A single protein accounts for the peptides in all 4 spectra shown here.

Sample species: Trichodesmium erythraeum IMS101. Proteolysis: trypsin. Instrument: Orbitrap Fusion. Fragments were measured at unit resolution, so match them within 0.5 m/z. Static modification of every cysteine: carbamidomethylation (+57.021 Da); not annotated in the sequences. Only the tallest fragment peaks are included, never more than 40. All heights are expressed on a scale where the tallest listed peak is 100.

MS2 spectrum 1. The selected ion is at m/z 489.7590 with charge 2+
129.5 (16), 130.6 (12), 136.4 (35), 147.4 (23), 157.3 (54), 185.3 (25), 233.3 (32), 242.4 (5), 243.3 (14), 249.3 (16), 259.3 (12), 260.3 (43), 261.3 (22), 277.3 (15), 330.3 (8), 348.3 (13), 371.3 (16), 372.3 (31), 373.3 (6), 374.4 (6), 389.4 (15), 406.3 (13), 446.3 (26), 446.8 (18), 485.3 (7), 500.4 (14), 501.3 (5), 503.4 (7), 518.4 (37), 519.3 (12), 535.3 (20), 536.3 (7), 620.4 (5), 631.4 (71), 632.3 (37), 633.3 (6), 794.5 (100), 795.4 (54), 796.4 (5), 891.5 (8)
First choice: SPYLEELK
Estimated confidence: 0.99
Ion assignments:
136.4 Imm-Y
147.4 y1
157.3 a2
185.3 b2
242.4 y2-H2O
243.3 y2-NH3
260.3 y2
330.3 b3-H2O
348.3 b3
371.3 y3-H2O
389.4 y3
446.3 y7²⁺
500.4 y4-H2O
518.4 y4
519.3 y4+i
631.4 y5
632.3 y5+i
794.5 y6
795.4 y6+i
891.5 y7

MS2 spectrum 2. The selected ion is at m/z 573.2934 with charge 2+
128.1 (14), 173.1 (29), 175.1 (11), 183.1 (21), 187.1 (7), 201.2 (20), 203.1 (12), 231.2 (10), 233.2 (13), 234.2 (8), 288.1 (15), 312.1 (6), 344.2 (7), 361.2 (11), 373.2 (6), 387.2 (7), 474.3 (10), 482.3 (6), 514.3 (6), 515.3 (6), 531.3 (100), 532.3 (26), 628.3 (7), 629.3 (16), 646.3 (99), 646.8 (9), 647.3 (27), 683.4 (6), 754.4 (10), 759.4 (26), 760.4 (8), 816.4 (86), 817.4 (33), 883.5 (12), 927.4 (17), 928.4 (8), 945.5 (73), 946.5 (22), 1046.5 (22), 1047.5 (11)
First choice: VTEGLDGLGER
Estimated confidence: 0.99
Ion assignments:
173.1 a2
175.1 y1
183.1 b2-H2O
201.2 b2
312.1 b3-H2O
344.2 y3-NH3
361.2 y3
387.2 b4
474.3 y4
482.3 b5-H2O
514.3 y5-NH3
531.3 y5
532.3 y5+i
628.3 y6-H2O
629.3 y6-NH3
646.3 y6
759.4 y7
760.4 y7+i
816.4 y8
817.4 y8+i
927.4 y9-H2O
945.5 y9
946.5 y9+i
1046.5 y10
1047.5 y10+i

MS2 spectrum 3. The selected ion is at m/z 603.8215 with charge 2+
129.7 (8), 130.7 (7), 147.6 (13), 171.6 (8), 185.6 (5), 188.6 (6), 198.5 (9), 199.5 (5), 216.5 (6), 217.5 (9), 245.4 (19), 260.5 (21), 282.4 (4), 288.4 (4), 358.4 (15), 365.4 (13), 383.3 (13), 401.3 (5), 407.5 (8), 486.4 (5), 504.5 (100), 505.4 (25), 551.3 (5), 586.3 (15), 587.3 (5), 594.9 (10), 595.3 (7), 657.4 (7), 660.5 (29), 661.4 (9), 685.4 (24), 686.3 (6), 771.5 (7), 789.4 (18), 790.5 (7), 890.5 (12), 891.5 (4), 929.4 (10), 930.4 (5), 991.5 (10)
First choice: QSTTEGVPFLK
Estimated confidence: 0.99
Ion assignments:
260.5 y2
401.3 b4-NH3
407.5 y3
486.4 y4-H2O
504.5 y4
505.4 y4+i
586.3 b6-H2O
594.9 parent-H2O²⁺
660.5 y6
661.4 y6+i
685.4 b7-H2O
771.5 y7-H2O
789.4 y7
790.5 y7+i
890.5 y8
891.5 y8+i
929.4 b9-H2O
991.5 y9

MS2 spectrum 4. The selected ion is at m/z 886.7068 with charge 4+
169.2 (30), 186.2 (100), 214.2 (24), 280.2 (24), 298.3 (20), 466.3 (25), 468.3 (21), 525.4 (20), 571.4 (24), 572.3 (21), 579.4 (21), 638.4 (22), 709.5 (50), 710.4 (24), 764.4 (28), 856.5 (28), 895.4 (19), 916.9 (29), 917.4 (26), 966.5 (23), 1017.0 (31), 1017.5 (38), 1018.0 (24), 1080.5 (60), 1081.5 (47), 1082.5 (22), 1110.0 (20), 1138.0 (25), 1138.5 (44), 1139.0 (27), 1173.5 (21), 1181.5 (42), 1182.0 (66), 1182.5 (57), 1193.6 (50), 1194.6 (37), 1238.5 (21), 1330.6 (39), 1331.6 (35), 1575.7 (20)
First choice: NVPVTVAGIAFLSGGQSIEQSSAHLNAMNALFGSR
Estimated confidence: 0.99
Ion assignments:
186.2 a2
214.2 b2
466.3 y4
579.4 y5
764.4 y7
856.5 b18²⁺
895.4 y8
916.9 y17²⁺
966.5 y9
1017.5 y19²⁺
1080.5 y10
1081.5 y10+i
1110.0 y21²⁺
1138.5 y22²⁺
1182.0 y23²⁺
1182.5 b12
1193.6 y11
1194.6 y11+i
1238.5 y24²⁺
1330.6 y12
1331.6 y12+i
1575.7 y15

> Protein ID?
Probable fructose-bisphosphate aldolase class 1 (Tery_1687, Q114W6).

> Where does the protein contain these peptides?
SPYLEELK (2-9), QSTTEGVPFLK (77-87), VTEGLDGLGER (115-125), NVPVTVAGIAFLSGGQSIEQSSAHLNAMNALFGSR (251-285).

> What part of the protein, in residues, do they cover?
65/346 residues (19%).